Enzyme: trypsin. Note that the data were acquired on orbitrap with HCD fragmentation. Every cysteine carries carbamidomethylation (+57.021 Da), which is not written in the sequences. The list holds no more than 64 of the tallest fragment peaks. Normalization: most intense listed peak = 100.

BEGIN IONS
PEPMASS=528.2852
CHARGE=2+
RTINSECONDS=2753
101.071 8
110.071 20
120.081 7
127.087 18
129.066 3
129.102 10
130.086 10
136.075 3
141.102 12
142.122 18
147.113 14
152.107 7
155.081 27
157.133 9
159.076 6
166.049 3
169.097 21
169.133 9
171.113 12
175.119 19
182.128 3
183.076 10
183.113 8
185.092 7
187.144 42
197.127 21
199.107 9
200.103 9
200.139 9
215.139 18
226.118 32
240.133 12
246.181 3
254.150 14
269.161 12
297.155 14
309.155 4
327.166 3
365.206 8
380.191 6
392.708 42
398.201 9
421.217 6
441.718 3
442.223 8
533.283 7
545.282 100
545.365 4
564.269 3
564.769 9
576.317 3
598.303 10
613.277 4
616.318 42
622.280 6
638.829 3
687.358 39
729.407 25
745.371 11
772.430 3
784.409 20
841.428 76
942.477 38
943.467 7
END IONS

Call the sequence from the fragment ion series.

The precursor ion (m/z 528.2852, charge 2+) has a neutral mass of 1054.556 Da.

Reading the y ions from the C-terminus, with water plus a proton (19.018) as the start:
y1 175.119: +156.101 = R
y 545.282: +370.163 = unidentified residues
y 616.318: +71.036 = A
y 687.358: +71.040 = A
y 784.409: +97.051 = P
y 841.428: +57.019 = G
y 942.477: +101.049 = T
Remainder from the last y ion to MH+: 113.09 = L/I

Together the steps give LTGPAA<gap 370.163>R, with each open stretch written as its mass. I and L are not distinguished.

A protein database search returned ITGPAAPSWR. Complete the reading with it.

PSW weighs 370.164, for the gap of 370.163.
Whole peptide: calculated 1054.556 Da, measured 1054.556.

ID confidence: 0.99
Assignments: 175.119 -> y1 | 545.282 -> y4 | 616.318 -> y5 | 687.358 -> y6 | 784.409 -> y7 | 392.708 -> y7++ | 841.428 -> y8 | 421.217 -> y8++ | 942.477 -> y9 | 215.139 -> b2 | 598.303 -> y5-H2O | 197.127 -> b2-H2O | 254.150 -> b3-H2O | 187.144 -> a2 | 127.087 -> int GP-CO | 141.102 -> int PA-CO | 155.081 -> int GP | 159.076 -> int TG | 169.097 -> int PA | 185.092 -> int PS | 226.118 -> int GPA | 240.133 -> int PAA | 297.155 -> int GPAA | 327.166 -> int TGPA